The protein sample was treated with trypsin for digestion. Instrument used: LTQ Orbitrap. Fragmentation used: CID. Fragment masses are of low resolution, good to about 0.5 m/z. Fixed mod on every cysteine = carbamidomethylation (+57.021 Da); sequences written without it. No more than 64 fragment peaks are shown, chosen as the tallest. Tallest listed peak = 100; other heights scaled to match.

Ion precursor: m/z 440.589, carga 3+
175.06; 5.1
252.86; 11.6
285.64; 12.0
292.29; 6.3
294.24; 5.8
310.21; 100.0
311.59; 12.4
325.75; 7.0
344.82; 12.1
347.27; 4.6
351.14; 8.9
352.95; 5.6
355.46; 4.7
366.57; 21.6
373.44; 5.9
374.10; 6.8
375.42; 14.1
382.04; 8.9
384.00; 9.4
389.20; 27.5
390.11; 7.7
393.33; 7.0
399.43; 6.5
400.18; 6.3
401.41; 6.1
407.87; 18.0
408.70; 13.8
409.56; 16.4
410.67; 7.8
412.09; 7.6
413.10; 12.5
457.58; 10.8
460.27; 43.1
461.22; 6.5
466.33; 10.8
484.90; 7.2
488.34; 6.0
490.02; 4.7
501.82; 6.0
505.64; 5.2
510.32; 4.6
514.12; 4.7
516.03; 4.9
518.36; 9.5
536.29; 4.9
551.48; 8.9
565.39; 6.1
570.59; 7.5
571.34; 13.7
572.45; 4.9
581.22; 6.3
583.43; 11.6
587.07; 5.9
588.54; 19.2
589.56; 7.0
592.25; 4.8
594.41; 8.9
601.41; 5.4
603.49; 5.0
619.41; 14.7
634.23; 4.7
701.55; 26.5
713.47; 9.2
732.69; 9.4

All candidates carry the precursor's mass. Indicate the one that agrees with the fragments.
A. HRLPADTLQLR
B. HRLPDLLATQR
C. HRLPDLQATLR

C; HRLPDLQATLR. Per candidate, the matched b and y ions number 8 for A, 14 for B and 17 for C.

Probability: 99%
Identified fragments:
b5 2+	310.21
y4	460.27
y6	701.55
y5	588.54
b5	619.41
b8 3+	311.59
b4 2+	252.86
y8 2+ or b8-H2O 2+	457.58
b8 2+	466.33
b6	732.69
y5 isotope	589.56
y4 isotope	461.22
b2	294.24